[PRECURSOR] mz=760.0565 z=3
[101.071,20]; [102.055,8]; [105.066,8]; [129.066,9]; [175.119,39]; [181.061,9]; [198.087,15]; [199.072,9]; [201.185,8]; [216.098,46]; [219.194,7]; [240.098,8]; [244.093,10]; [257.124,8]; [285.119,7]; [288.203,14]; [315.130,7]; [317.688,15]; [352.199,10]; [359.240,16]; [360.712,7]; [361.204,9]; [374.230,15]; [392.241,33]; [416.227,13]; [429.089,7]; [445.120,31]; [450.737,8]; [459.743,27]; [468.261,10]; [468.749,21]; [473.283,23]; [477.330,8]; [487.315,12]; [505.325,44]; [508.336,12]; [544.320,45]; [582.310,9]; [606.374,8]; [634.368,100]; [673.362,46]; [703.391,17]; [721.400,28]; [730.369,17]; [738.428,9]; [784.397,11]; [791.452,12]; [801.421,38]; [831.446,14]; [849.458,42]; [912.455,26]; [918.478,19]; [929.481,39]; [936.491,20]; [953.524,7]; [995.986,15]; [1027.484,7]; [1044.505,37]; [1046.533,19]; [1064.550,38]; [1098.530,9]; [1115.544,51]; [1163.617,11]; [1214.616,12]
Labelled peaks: y1 (175.119), y2 (288.203), y3 (359.240), y4 (473.283), y5 (544.320), y6 (673.362), y7 (801.421), y8 (929.481), y9 (1044.505), y10 (1115.544), y11 (1214.616), b1 (392.241), b2 (505.325), b3 (634.368), b4 (721.400), b5 (849.458), b6 (936.491), b7 (1064.550), b8 (1163.617), y7-NH3 (784.397), y8-NH3 (912.455), y9-NH3 (1027.484), b2-H2O (487.315), b4-H2O (703.391), b5-H2O (831.446), b6-H2O (918.478), b7-H2O (1046.533), a2 (477.330), a3 (606.374), SQ-H2O internal (198.087), SQ internal (216.098), DQ internal (244.093), QQ internal (257.124), ADQ internal (315.130), Q immonium (101.071), E immonium (102.055)
Best candidate: (+304.21)-SLESQSQVADQQEANALR - 99%
Modifications: an iTRAQ 8-plex tag on the N-terminus; Chemical formula: C86[13C]7H156N29[15N]O36; Calculated monoisotopic mass: 2277.1504 Da; Precursor error: -1.2 ppm; Bond coverage: 17 of 17; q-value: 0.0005; Measured neutral mass: 2277.148 Da; Order not shown by the fragments: none

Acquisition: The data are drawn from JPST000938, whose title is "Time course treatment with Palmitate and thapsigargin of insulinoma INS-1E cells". The sample material stems from Rattus rattus. Recorded for this sample: material: INS-1E insulinoma cells; strain: INS-1E. Proteolysis was carried out with trypsin. Mass spectrometer: LTQ Orbitrap Velos. Fragmentation method: HCD.